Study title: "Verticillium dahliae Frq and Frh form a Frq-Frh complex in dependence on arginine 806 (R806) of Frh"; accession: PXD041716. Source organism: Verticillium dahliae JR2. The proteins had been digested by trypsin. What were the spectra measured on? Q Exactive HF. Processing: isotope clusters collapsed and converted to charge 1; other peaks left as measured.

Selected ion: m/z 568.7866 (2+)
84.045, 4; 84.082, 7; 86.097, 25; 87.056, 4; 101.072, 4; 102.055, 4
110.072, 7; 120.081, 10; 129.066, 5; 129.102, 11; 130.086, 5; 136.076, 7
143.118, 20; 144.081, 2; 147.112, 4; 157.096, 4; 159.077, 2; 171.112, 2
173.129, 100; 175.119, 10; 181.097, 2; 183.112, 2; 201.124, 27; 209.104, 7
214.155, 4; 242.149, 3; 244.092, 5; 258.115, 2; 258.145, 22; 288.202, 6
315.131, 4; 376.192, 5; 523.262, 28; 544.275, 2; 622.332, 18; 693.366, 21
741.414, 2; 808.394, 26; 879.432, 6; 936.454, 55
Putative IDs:
1) SLGADAVFNSR | almost certain, 99%
Modifications: none | Molecular formula: C48H77N15O17 | Precursor mass error: -3.1 ppm | Matched intensity: 83% | Bonds covered: 8 of 10 | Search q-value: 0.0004 | Neutral mass: 1135.559 Da | Order not fixed by the main ion series: S1-L2, N9-S10
Ions assigned: y(1) +R 175.119; y(3) +NS 376.192; y(4) +F 523.262; y(5) +V 622.332; y(6) +A 693.366; y(7) +D 808.394; y(8) +A 879.432; y(9) +G 936.454; b(2) +SL 201.124; b(3) +G 258.145; b(2)-H2O 183.112; a(2) 173.129; int. GA-CO 101.072; int. GA 129.066; int. LG-CO 143.118; int. LG 171.112; int. LGA 242.149; int. GAD 244.092; int. GADA 315.131; immonium L/I 86.097; immonium N 87.056; immonium F 120.081